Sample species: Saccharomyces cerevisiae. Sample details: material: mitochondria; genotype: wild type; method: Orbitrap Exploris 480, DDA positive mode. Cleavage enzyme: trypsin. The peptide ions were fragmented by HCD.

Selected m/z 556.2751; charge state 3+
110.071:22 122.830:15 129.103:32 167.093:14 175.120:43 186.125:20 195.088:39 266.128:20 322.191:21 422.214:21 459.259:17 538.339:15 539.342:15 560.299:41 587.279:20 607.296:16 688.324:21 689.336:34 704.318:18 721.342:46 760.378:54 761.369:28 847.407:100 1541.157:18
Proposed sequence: GHAGVQGNVSAETHFR
Est. probability: 0.99
Chemical formula: C70H107N25O23
Theoretical neutral mass: 1665.7972 Da
Bonds covered: 11 of 15
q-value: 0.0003
From protein: BolA-like protein 1 (BOL1, Q3E793)
Neutral mass: 1665.803 Da
Order not shown by the fragments: G1-H2, G4-V5, Q6-G7, T13-H14
Peak labels: imm H = 110.071, a_2 = 167.093, y_1 = 175.120, b_2 = 195.088, b_3 = 266.128, y_2 = 322.191, b_5 = 422.214, y_4 = 560.299, b_7 = 607.296, y_5 = 689.336, b_8-NH3 = 704.318, b_8 = 721.342, y_6 = 760.378, y_7 = 847.407